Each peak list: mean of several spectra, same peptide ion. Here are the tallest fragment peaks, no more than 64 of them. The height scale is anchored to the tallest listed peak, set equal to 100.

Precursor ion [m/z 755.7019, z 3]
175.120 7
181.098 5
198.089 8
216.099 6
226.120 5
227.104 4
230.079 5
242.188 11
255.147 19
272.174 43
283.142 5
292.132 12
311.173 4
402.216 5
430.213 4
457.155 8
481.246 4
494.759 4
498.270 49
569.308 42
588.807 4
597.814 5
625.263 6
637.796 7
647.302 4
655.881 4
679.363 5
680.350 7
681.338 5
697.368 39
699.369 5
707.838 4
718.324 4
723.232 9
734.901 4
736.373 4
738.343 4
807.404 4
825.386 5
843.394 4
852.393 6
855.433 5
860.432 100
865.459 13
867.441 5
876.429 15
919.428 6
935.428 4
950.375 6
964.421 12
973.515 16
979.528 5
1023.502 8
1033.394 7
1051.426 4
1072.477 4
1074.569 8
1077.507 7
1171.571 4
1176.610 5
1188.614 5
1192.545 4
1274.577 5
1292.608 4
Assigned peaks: y7 860.432, y4 498.270, y2 272.174, y5 569.308, y6 697.368, y2-NH3 255.147, y8 973.515, b9 964.421, internal YQ 292.132, b2 242.188, y9 1074.569, internal SQ-H2O 198.089, b12-H2O(2+) 637.796, b10 1077.507, y1 175.120, internal SQ 216.099, y6-H2O 679.363, b12-H2O 1274.577, y10 1188.614, b10-H3PO4 979.528, b12-H3PO4(2+) 597.814, y4-NH3 481.246, y15-H3PO4(2+) 807.404, internal PE 227.104, b12 1292.608
Proposed peptide: IKPSQS(+79.97)AGDINTIYQAPEPR 0.65; IKPS(+79.97)QSAGDINTIYQAPEPR 0.30
The doubt is over which residue is modified.
Source protein: Mitogen-activated protein kinase kinase kinase 3 (Map3k3, Q61084) | Location: 142-161

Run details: The sample was prepared from Mus musculus. MS2 fragmentation method: HCD.